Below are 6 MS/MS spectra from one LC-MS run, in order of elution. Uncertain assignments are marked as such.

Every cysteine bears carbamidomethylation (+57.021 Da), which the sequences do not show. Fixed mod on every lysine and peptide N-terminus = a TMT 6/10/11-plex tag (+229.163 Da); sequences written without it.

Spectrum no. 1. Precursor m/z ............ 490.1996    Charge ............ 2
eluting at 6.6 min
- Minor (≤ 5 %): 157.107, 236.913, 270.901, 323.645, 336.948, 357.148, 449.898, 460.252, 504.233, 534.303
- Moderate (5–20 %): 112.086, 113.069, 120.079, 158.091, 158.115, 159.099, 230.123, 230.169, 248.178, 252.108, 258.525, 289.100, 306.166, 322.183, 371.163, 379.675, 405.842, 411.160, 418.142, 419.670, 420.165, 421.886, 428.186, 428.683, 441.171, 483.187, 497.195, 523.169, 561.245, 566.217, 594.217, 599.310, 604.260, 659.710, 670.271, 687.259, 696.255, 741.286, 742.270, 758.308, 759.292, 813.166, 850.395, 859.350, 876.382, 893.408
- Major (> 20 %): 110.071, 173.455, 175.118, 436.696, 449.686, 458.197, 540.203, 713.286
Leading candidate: not identified

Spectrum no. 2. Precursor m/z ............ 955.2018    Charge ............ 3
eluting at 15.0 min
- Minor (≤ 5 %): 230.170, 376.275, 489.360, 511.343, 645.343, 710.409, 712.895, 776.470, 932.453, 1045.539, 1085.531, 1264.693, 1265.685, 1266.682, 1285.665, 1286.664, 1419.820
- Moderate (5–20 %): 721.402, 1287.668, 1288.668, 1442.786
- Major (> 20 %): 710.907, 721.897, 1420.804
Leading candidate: no peptide assigned

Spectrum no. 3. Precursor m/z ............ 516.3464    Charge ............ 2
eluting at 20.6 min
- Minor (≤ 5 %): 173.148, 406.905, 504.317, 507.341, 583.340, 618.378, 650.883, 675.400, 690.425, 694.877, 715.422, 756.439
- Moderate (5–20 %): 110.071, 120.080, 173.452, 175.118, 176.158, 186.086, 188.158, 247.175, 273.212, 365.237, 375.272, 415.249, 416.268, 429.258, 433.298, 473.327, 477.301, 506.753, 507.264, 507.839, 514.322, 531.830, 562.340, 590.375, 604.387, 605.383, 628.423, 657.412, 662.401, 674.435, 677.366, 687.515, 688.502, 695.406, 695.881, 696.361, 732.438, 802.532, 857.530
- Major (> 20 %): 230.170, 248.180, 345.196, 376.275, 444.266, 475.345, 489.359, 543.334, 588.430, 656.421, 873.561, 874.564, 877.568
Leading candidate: no confident match

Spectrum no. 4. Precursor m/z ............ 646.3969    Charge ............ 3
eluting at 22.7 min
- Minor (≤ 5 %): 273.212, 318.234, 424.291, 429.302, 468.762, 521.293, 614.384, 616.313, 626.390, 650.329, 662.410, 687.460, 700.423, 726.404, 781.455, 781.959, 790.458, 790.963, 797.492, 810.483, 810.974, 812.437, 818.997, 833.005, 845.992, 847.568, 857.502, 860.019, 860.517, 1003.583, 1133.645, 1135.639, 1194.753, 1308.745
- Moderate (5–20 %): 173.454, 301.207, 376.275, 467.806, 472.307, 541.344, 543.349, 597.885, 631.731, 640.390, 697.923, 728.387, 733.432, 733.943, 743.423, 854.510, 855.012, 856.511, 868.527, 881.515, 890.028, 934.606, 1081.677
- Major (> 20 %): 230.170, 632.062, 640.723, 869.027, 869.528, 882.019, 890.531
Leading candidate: none found

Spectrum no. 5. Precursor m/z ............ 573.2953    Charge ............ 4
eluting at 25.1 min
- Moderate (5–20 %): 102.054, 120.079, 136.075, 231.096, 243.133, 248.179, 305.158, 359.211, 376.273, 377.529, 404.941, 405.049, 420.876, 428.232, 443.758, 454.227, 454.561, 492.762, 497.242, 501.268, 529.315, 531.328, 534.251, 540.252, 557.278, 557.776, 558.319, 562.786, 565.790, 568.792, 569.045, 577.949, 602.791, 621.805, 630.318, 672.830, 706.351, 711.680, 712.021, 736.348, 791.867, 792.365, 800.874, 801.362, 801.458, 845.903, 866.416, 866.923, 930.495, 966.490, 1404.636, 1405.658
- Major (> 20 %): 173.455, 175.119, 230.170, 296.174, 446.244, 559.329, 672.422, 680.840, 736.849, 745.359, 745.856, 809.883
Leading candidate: no peptide assigned

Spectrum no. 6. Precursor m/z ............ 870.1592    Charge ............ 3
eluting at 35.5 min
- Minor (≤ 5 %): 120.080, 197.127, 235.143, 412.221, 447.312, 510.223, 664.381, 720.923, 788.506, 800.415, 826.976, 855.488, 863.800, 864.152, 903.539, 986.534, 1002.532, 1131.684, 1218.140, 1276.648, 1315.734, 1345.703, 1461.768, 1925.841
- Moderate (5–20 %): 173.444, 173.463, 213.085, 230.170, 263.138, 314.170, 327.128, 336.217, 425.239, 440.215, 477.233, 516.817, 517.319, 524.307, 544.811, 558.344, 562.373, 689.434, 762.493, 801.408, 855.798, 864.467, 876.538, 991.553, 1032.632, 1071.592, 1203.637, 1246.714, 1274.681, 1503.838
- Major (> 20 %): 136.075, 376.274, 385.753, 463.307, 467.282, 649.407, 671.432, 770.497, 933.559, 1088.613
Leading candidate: no confident match

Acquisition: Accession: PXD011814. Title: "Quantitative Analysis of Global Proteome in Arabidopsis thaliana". The analysed material came from Arabidopsis thaliana. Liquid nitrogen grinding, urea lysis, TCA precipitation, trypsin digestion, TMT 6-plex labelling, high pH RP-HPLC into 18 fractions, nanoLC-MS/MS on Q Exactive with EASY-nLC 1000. Proteolysis: trypsin. Fragmentation: HCD; instrument: Q Exactive.